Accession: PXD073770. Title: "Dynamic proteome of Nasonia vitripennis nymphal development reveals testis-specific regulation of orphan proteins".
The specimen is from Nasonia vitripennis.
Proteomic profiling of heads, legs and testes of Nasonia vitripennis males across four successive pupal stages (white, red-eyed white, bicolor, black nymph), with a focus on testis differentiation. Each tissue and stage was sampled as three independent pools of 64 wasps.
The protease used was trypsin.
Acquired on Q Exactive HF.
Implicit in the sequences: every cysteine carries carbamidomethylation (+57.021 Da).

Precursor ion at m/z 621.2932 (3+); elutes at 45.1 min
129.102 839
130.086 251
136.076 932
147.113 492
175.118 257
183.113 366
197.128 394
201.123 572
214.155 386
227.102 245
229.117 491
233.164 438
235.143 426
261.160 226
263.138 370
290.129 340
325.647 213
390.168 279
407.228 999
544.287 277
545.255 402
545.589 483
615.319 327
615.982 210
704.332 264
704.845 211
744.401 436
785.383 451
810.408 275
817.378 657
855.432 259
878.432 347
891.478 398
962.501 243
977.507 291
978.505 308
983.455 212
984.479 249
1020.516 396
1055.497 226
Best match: LDPETNHAEFEAM[Oxidation]LTK
Conf.: 90%
Calculated mass: 1860.8564 Da
Error: +0.7 ppm
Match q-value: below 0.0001
From protein: N-acyl-aliphatic-L-amino acid amidohydrolase (A0A7M7R4K2)
Taxon: Nasonia vitripennis
Neutral mass: 1860.858 Da
Fragment ions: 129.102 (y1-18); 130.086 (y1-17); 147.113 (y1); 201.123 (a2); 229.117 (b2); 545.255 (y14^3+); 545.589 (y14^3+ isotope); 704.332 (y12^2+); 785.383 (y14-64^2+); 817.378 (y14^2+); 855.432 (y7); 984.479 (y8); 1055.497 (y9)
Probable co-eluting peptide: QLNEEKVEFSIHPYK, charge 3, m/z 620.99; its peaks: 407.228 (y3); 544.287 (y4); 744.401 (y6); 891.478 (y7); 1020.516 (y8)